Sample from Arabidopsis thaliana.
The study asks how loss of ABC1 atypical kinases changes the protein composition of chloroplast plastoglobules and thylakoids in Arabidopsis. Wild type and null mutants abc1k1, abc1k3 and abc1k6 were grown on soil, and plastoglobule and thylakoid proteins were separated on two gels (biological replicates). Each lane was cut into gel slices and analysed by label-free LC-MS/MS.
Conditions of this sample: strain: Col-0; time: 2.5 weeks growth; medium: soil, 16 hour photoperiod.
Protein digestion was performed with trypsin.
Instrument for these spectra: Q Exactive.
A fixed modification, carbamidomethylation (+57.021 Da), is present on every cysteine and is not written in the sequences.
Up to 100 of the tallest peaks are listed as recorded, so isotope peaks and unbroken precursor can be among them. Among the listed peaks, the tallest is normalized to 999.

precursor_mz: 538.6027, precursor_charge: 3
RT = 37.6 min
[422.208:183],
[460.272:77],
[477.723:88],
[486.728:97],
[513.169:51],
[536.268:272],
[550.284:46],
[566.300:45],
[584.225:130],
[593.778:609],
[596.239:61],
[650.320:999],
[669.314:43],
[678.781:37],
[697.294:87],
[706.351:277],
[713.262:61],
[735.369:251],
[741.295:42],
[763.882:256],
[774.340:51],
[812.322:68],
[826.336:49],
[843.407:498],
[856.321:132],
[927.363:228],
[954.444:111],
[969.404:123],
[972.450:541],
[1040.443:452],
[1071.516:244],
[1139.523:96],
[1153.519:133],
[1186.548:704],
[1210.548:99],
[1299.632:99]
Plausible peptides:
#1 SGGLLDVEHDMEALK	99%
Molecular formula: C68H112N18O25S
Error: +5.9 ppm
Share of listed intensity explained: 71%
Backbone bonds with an ion: 8 of 14
From protein: Threonine synthase 1, chloroplastic (TS1, Q9S7B5)
Residues whose order the peaks leave open: G3-L4, D10-K15
Annotation:
422.208  y7 2+
477.723  y8-H2O 2+
486.728  y8 2+
536.268  y9 2+
593.778  y10 2+
650.320  y11 2+
706.351  y6
735.369  y13 2+
763.882  y14 2+
843.407  y7
954.444  y8-H2O
972.450  y8
1071.516  y9
1186.548  y10
1299.632  y11